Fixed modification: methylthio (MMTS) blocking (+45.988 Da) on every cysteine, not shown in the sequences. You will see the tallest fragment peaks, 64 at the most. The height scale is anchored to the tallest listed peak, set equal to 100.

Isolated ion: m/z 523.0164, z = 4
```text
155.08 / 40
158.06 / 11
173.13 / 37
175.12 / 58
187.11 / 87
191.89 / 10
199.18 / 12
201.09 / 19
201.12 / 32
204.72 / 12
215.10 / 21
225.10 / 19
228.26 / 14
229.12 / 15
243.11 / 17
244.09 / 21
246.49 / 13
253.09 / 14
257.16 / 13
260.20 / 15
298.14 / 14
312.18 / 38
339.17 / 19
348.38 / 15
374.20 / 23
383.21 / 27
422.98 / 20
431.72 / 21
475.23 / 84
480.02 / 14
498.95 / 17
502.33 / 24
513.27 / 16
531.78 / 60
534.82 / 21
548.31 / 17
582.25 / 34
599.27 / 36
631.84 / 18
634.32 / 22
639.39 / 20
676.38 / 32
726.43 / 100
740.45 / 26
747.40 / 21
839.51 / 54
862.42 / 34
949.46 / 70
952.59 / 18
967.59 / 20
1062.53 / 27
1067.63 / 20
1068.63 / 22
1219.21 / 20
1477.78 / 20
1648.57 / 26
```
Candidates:
* QNINELDSLLSDLNHAHR (0.99)
PTMs: none | Calculated monoisotopic mass: 2088.0348 Da | Error: +0.8 ppm | Backbone bonds with an ion: 11 of 17
Assignments:
175.12 y1
312.18 y2
383.21 y3
634.32 y5
747.40 y6
374.20 y6++
862.42 y7
431.72 y7++
949.46 y8
475.23 y8++
1062.53 y9
531.78 y9++
631.84 y11++
243.11 b2
599.27 b5
225.10 b2-H2O
339.17 b3-NH3
582.25 b5-NH3
173.13 internal SL-CO
201.12 internal SL
229.12 internal LD
244.09 internal NE

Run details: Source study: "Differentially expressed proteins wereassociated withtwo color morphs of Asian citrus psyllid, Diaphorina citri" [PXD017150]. Species sampled: Diaphorina citri. Whole psyllids cryoground, TCA/acetone precipitation, urea/TEAB resuspension, DTT reduction, MMTS alkylation, trypsin digestion, MCX SPE cleanup; LC-MS/MS on a Q Exactive. The protein sample was treated with trypsin for digestion. The mass spectrometer used for acquisition was Q Exactive.